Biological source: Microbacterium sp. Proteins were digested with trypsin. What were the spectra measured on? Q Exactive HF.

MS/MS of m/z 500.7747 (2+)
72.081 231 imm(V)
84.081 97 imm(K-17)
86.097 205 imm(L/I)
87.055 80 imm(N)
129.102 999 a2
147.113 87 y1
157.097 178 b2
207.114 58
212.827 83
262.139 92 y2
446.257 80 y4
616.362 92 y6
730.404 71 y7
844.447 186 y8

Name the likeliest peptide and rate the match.
GVNNGLALDK - 0.99

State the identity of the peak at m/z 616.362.
m/z 616.362 is y6: the last 6 residues (GLALDK), charge 1+.

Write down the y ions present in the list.
y1, y2, y4, y6, y7 and y8.

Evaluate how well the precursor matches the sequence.
That is an error of -0.1 ppm, since the calculated m/z is 500.7747.

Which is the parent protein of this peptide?
M18 family aminopeptidase (PWF71_14280, A0AAJ5VA27, Microbacterium maritypicum), residues 160 to 169; number of other genes with the same peptide: 3.